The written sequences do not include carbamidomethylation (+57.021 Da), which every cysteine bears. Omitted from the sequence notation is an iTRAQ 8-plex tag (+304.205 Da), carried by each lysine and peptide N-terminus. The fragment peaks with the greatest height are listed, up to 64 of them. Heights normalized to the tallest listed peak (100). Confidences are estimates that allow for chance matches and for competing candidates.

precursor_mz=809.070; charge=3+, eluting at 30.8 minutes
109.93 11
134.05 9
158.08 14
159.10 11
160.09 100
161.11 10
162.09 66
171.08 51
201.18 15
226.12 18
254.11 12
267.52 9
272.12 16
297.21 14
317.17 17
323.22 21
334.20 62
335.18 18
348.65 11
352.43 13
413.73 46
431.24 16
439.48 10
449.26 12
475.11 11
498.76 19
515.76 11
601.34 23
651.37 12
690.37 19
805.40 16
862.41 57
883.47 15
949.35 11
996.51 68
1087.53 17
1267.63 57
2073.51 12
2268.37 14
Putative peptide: GSP(+15.99)GADGPAGAP(+15.99)GTP(+15.99)GPQGIAGQR, tentative, 40%
Measured neutral mass: 2424.188 Da
Interpreted peaks: 996.51 [y10] | 862.41 [b7] | 1267.63 [y13] | 413.73 [y8²⁺] | 601.34 [y6] | 690.37 [b5] | 498.76 [y10²⁺] | 226.12 [GPA internal] | 1087.53 [b10] | 272.12 [P(+15.99)GT internal] | 431.24 [y4] | 805.40 [b6] | 883.47 [y9] | 449.26 [b2]

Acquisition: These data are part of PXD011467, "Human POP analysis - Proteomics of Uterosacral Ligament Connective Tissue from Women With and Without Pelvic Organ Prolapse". In terms of species, the sample is from Homo sapiens. The protein sample was treated with trypsin for digestion. The mass spectrometer was Q Exactive.